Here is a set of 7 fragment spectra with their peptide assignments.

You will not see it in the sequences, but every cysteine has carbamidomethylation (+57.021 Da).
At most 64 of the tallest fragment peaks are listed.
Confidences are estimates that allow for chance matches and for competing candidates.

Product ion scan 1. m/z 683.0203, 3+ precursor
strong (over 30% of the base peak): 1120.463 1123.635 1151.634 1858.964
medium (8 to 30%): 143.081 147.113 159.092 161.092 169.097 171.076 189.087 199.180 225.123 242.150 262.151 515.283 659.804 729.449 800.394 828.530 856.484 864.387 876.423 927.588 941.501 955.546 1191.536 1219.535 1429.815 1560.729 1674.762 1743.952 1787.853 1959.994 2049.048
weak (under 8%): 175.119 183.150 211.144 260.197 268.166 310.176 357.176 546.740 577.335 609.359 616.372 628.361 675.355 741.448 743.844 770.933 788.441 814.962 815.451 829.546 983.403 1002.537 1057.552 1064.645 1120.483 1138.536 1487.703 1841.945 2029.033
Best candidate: STDDAQHLDHVVIENLIK
Assignment confidence: firm, 99%
Elemental formula: C88H143N25O31
Calculated monoisotopic mass: 2046.0382 Da
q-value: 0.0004
Protein: Glutaminyl-peptide cyclotransferase (NEMVEDRAFT_v1g12286, A7SRT3)
Protein positions: 267-284
Marked peaks: 1858.964 = y16, 1120.463 = b10, 1674.762 = b15, 729.449 = y6, 1219.535 = b11, 1743.952 = y15, 1429.815 = y12, 161.092 = a2, 189.087 = b2, 147.113 = y1, 1560.729 = b14, 1191.536 = a11, 1787.853 = b16, 659.804 = b12^2, 927.588 = y8, 171.076 = b2-H2O, 983.403 = b9, 260.197 = y2, 357.176 = IEN internal, 1841.945 = y16-NH3, 1064.645 = y9, 814.962 = y14^2, 770.933 = y13-NH3^2, 616.372 = y5

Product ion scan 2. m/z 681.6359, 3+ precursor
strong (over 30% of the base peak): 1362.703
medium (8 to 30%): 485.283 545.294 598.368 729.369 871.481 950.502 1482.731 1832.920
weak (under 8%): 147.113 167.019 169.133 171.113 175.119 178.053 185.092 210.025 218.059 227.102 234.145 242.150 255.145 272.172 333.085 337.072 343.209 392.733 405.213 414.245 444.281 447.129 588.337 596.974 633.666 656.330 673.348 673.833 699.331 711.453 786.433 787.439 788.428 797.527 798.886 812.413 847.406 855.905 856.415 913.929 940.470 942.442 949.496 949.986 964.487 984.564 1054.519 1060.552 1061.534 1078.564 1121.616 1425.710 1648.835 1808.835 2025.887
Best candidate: CGDNNGGCSHLCLLAAAPR
Assignment confidence: firm, 99%
Elemental formula: C80H131N29O28S3
Calculated monoisotopic mass: 2041.8880 Da
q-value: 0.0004
Protein: EGF-like domain-containing protein (NEMVEDRAFT_v1g60176, A7RXU8)
Protein positions: 674-692
Marked peaks: 1482.731 = y14, 485.283 = y5, 871.481 = y8, 598.368 = y6, 984.564 = y9, 1425.710 = y13, 414.245 = y4, 798.886 = y15^2, 1121.616 = y10, 333.085 = b3, 218.059 = b2, 175.119 = y1, 711.453 = y7, 343.209 = y3, 255.145 = y2-NH3, 272.172 = y2, 847.406 = y16-NH3^2, 855.905 = y16^2, 447.129 = b4

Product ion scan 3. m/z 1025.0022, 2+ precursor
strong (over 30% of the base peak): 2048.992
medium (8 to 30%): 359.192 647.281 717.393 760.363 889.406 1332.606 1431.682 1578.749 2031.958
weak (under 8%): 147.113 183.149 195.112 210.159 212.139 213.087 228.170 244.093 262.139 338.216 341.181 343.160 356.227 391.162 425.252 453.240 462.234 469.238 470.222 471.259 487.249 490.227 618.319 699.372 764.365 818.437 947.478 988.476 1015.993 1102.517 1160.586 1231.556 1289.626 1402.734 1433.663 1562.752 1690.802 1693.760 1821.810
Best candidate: KVQDFVTENVELCQPDK
Assignment confidence: firm, 99%
Elemental formula: C88H141N23O31S
Calculated monoisotopic mass: 2047.9885 Da
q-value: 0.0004
Protein: phosphoenolpyruvate carboxykinase (GTP) (NEMVEDRAFT_v1g103590, A7S418)
Protein positions: 19-35
Marked peaks: 2048.992 = p, 359.192 = y3, 1332.606 = y11, 1431.682 = y12, 1578.749 = y13, 647.281 = y5, 760.363 = y6, 717.393 = b6, 889.406 = y7, 471.259 = b4, 1102.517 = y9, 1231.556 = y10, 1690.802 = b14, 391.162 = QDF internal, 147.113 = y1, 1289.626 = b11, 470.222 = y4-NH3, 490.227 = VQDF internal, 244.093 = QD internal, 947.478 = b8, 338.216 = b3-H2O, 262.139 = y2, 1693.760 = y14, 618.319 = b5, 341.181 = y3-H2O, 356.227 = b3, 818.437 = b7, 469.238 = y4-H2O, 487.249 = y4, 343.160 = VQD internal, 1015.993 = p-H2O^2, 1821.810 = y15, 1160.586 = b10, 988.476 = y8, 213.087 = PD internal, 1562.752 = b13, 228.170 = b2, 453.240 = b4-H2O, 1402.734 = b12, 699.372 = b6-H2O, 210.159 = b2-H2O

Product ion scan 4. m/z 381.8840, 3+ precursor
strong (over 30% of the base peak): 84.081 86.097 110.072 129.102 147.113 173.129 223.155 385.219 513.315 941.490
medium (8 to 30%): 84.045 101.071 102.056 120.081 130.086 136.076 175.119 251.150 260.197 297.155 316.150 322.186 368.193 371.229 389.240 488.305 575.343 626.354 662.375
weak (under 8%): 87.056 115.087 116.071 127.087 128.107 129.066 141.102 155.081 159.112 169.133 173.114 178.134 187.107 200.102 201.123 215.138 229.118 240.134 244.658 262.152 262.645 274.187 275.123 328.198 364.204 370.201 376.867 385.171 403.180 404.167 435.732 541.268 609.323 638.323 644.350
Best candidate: KQAGPSSVEIK
Assignment confidence: firm, 99%
Elemental formula: C49H86N14O17
Calculated monoisotopic mass: 1142.6295 Da
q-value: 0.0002
Protein: Protein disulfide-isomerase (NEMVEDRAFT_v1g218982, A7SXD7)
Protein positions: 124-134
Marked peaks: 84.081 = imm K-NH3, 129.102 = y1-H2O, 86.097 = imm L/I, 385.219 = b4, 147.113 = y1, 260.197 = y2, 84.045 = imm E-H2O, 371.229 = y3-H2O, 130.086 = y1-NH3, 575.343 = y5, 389.240 = y3, 368.193 = b4-NH3, 120.081 = b2-H2O^2, 662.375 = y6, 102.056 = imm E, 488.305 = y4, 316.150 = SVE internal, 101.071 = imm Q, 638.323 = b7-H2O, 240.134 = b2-NH3, 244.658 = y4^2, 403.180 = SSVE internal, 328.198 = b3, 435.732 = y9-NH3^2

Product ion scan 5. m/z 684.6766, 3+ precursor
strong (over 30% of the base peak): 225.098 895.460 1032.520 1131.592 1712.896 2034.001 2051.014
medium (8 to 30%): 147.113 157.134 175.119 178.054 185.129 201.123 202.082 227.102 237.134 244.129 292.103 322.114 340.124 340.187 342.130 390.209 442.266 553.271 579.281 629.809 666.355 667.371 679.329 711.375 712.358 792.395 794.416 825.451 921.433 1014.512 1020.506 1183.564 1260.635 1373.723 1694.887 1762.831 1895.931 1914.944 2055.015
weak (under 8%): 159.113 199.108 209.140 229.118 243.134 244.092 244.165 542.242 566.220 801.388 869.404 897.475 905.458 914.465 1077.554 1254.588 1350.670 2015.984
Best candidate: HSDPEILEVHTQIYGTGR
Assignment confidence: firm, 99%
Elemental formula: C89H138N26O30
Calculated monoisotopic mass: 2051.0072 Da
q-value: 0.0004
Protein: Uncharacterized protein (NEMVEDRAFT_v1g239742, A7RPB9)
Protein positions: 161-178
Marked peaks: 1032.520 = y9, 895.460 = y8, 1712.896 = y15, 225.098 = b2, 1131.592 = y10, 794.416 = y7, 340.124 = b3, 1014.512 = y9-H2O, 921.433 = b8, 1694.887 = y15-H2O, 553.271 = y5, 666.355 = y6, 227.102 = PE internal, 1373.723 = y12, 1020.506 = b9, 1260.635 = y11, 175.119 = y1, 201.123 = EV-CO internal, 322.114 = b3-H2O, 1914.944 = y17, 629.809 = b11^2, 792.395 = b7, 237.134 = VH internal, 390.209 = y4, 340.187 = PEI internal, 342.130 = DPE internal, 579.281 = b10^2, 229.118 = EV internal, 243.134 = EI internal, 566.220 = b5, 914.465 = y16^2, 199.108 = PE-CO internal, 209.140 = VH-CO internal, 905.458 = y16-H2O^2

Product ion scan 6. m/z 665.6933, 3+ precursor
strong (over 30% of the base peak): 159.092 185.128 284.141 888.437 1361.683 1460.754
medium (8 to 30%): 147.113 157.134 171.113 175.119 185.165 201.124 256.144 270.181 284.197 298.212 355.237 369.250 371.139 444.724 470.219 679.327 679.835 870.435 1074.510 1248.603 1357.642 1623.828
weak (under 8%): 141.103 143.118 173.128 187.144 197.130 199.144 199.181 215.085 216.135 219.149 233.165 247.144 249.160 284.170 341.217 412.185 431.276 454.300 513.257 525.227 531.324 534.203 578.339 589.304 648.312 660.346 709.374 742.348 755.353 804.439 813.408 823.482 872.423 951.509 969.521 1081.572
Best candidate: LAIAVVAPWWPMAYAAHK
Assignment confidence: firm, 99%
Elemental formula: C98H143N23O20S
Calculated monoisotopic mass: 1994.0600 Da
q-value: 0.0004
Protein: Uncharacterized protein (NEMVEDRAFT_v1g238795, A7RJS9)
Protein positions: 592-609
Marked peaks: 888.437 = y8, 159.092 = imm W, 185.128 = b2, 1074.510 = y9, 157.134 = a2, 679.835 = y11^2 isotope, 1357.642 = y11, 679.327 = y11^2, 270.181 = AVV internal, 298.212 = b3, 444.724 = y8^2, 147.113 = y1, 470.219 = PWW internal, 284.197 = IAV internal, 369.250 = b4, 660.346 = y6, 284.170 = y2, 341.217 = AVVA internal, 589.304 = y5

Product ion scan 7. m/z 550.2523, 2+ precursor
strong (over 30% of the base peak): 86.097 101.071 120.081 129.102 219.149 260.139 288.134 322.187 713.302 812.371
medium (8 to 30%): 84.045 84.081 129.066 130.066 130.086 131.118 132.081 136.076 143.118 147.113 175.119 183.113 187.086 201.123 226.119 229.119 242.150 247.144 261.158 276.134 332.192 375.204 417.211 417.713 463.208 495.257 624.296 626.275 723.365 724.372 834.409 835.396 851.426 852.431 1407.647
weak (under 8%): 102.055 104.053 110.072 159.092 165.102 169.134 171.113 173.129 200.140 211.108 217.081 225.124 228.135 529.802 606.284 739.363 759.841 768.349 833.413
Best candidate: TWVSYGCAR
Assignment confidence: firm, 99%
Elemental formula: C48H70N14O14S
Calculated monoisotopic mass: 1098.4917 Da
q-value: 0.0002
Protein: Aldehyde dehydrogenase domain-containing protein (NEMVEDRAFT_v1g235302, A7SDD6)
Protein positions: 806-814
Marked peaks: 288.134 = b2, 812.371 = y7, 260.139 = a2, 713.302 = y6, 136.076 = imm Y, 463.208 = y4, 175.119 = y1, 626.275 = y5, 159.092 = imm W

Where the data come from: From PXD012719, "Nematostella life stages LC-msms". The analysed material came from Nematostella vectensis. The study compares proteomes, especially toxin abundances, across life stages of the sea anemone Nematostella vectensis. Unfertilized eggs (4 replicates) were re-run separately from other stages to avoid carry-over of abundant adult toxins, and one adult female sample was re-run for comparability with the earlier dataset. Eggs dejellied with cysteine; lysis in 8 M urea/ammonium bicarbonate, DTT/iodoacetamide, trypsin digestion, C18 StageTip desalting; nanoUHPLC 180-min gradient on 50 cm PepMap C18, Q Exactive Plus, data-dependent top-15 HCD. The protease here was trypsin. Where isotope peaks gave a fragment's charge, it was converted to its singly charged m/z.